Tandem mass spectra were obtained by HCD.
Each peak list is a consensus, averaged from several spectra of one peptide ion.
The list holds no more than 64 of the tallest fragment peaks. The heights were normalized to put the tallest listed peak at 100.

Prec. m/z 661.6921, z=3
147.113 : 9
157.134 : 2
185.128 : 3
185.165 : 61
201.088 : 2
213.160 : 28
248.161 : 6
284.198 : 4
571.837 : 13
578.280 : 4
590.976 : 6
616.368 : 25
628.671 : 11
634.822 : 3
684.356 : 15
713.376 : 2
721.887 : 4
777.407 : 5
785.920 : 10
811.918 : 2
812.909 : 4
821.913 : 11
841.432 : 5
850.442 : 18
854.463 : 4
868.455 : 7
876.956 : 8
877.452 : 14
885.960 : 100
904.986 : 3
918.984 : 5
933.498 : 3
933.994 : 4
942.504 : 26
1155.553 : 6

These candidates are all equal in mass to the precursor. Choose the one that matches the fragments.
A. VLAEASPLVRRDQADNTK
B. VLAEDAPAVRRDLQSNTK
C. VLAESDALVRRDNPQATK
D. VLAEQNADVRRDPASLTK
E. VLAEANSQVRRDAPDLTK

Candidate D: VLAEQNADVRRDPASLTK. Matched b and y fragment ions: 10 for A, 10 for B, 10 for C, 15 for D and 11 for E.

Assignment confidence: firm
Assigned peaks:
- y1, 147.113
- internal-LA-CO, 157.134
- internal-LA, 185.128
- a2, 185.165
- internal-AE, 201.088
- b2, 213.160
- y2, 248.161
- b3, 284.198
- y10^2, 571.837
- y16^3, 590.976
- y6, 616.368
- y17^3, 628.671
- b12^2, 684.356
- y13^2, 721.887
- y14-NH3^2, 777.407
- y14^2, 785.920
- b15^2, 811.918
- y15^2, 850.442
- b16^2, 868.455
- y16-H2O^2, 876.956
- y16-NH3^2, 877.452
- y16^2, 885.960
- b17^2, 918.984
- y17-H2O^2, 933.498
- y17-NH3^2, 933.994
- y17^2, 942.504